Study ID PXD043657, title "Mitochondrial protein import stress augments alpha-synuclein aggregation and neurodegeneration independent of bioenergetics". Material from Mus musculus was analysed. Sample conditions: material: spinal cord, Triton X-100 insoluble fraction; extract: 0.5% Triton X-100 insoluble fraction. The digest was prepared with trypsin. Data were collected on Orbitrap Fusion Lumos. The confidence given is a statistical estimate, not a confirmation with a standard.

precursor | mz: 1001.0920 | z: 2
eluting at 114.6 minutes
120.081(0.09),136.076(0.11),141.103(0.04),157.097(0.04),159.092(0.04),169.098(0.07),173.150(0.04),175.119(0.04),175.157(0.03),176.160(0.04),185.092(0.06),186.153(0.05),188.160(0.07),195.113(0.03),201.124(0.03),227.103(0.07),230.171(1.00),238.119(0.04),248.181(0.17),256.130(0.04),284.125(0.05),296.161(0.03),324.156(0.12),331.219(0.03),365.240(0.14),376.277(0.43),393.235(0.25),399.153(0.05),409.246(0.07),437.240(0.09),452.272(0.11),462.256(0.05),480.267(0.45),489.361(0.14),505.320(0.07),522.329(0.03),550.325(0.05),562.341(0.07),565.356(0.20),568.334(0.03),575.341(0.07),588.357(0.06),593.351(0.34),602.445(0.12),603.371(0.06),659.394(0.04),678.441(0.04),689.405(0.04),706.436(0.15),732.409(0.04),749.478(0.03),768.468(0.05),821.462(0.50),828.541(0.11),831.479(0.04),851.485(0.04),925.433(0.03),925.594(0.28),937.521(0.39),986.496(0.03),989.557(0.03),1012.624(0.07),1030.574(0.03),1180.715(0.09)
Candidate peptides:
- [TMT6plex]-YSLIDPASPPELLK[TMT6plex]: 99%
Elemental formula: C88[13C]8H155N17[15N]2O26
Mass error: +4.7 ppm
Matched intensity: 75%
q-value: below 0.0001
Precursor neutral mass: 2000.169 Da
Assignments:
mz,ion
136.076,imm Y
141.103,internal PA-CO
157.097,internal SP-CO
169.098,internal PA
185.092,internal SP
195.113,internal PP
201.124,internal SL
227.103,internal PE
230.171,tag ion
238.119,internal PAS-H2O
256.130,internal PAS
284.125,internal DPA
324.156,internal PPE
365.240,a1
376.277,y1
393.235,b1
437.240,internal PPEL
452.272,a2
462.256,b2-H2O
480.267,b2
489.361,y2
550.325,internal PPELL
565.356,a3
575.341,b3-H2O
593.351,b3
602.445,y3
678.441,a4
706.436,b4
821.462,b5
828.541,y5
925.594,y6
989.557,b7
1012.624,y7
1180.715,y9